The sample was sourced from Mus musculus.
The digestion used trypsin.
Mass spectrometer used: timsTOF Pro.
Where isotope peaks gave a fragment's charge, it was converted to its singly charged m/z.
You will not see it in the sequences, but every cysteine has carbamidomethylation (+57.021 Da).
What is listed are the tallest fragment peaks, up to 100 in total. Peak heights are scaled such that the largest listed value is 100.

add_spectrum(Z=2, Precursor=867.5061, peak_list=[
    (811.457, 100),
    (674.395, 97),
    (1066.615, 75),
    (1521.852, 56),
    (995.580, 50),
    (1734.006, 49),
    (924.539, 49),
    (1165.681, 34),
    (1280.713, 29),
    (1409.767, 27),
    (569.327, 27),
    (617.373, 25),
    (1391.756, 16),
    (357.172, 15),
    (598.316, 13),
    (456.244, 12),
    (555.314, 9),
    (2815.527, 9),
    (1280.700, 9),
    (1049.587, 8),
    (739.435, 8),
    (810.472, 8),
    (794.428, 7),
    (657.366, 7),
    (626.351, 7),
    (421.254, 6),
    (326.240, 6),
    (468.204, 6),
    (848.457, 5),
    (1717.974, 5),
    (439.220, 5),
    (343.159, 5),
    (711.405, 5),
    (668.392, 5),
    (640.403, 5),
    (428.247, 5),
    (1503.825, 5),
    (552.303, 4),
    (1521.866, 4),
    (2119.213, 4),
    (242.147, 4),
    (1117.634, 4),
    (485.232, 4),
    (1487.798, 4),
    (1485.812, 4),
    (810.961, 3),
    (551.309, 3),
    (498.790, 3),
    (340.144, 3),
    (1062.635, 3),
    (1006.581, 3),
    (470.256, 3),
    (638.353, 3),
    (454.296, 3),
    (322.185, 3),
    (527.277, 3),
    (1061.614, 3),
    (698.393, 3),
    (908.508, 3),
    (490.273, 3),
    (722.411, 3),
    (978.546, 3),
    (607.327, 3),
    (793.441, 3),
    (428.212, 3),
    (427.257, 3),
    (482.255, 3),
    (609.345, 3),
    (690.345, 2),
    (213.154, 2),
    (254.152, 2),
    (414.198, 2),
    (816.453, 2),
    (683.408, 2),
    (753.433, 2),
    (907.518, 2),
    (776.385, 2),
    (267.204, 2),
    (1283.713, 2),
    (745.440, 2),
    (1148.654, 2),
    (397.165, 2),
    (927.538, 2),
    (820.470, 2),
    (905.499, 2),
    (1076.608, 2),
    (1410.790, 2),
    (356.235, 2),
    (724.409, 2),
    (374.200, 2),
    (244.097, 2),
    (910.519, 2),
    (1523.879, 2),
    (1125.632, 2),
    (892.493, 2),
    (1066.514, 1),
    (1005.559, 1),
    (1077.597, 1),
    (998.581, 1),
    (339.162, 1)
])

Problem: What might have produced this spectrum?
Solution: LVLQDVAALHGPVVFR [0.99]

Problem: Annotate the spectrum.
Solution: y2 = 322.19 | y3 = 421.25 | y5 = 617.37 | y6 = 674.40 | y7 = 811.46 | y8 = 924.54 | y9 = 995.58 | y10 = 1066.62 | y11 = 1165.68 | y12 = 1280.71 | y14 = 1521.85 | y15²⁺ = 810.96 | b3 = 326.24 | b4 = 454.30 | b5 = 569.33 | b6 = 668.39 | b7 = 739.44 | b8 = 810.47 | b11 = 1117.63 | y6-NH3 = 657.37 | y7-NH3 = 794.43 | y8-NH3 = 907.52 | y9-NH3 = 978.55 | y10-NH3 = 1049.59 | y11-NH3 = 1148.65 | y13-NH3 = 1391.76 | y14-H2O = 1503.83 | b5-H2O = 551.31 | b5-NH3 = 552.30 | b7-NH3 = 722.41 | b8-NH3 = 793.44 | b14-NH3²⁺ = 698.39 | a6 = 640.40 | parent = 1734.01 | int. GPV = 254.15 | int. QDV = 343.16 | int. QDVA = 414.20 | int. VLQD = 456.24

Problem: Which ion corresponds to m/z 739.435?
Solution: m/z 739.435: b7, the first 7 residues (LVLQDVA), charge 1+.

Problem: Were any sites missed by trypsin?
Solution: It has none.

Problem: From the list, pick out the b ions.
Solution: b3, b4, b5, b6, b7, b8 and b11.